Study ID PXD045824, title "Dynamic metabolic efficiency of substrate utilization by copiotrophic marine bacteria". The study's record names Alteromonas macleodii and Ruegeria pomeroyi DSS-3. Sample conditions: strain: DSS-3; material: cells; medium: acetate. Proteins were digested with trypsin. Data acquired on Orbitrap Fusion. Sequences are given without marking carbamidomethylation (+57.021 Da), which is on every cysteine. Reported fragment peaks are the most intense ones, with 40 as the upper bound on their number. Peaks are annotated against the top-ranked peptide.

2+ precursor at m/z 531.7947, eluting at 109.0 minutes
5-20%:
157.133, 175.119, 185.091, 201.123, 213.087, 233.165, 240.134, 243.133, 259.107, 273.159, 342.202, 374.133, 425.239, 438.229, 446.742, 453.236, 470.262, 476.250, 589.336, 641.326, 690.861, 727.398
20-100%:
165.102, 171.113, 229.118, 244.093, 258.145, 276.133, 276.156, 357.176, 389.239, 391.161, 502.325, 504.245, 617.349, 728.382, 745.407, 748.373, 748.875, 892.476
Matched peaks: y2 +EK (276.156), y3 +I (389.239), y4 +L (502.325), y5 +D (617.349), y6 +Q (745.407), y7 +F (892.476), y7(2+) (446.742), b2 +GL (171.113), y2-H2O (258.145), y6-H2O (727.398), y6-NH3 (728.382), y7-NH3(2+) (438.229), DL-CO internal (201.123), DL internal (229.118), IE internal (243.133), QD internal (244.093), FQ internal (276.133), DLI internal (342.202), QDL internal (357.176), FQD internal (391.161), QDLI internal (470.262), LFQD internal (504.245)
Putative peptide: GLFQDLIEK
Match confidence: 99%
Modifications: none; Molecular formula: C49H79N11O15; Precursor mass error: -0.8 ppm; Explained intensity: 77%; Cleavages seen: 6 of 8; Protein: DUF5655 domain-containing protein (SPO1925, Q5LS46); Taxon: Ruegeria pomeroyi; Observed mass: 1061.575 Da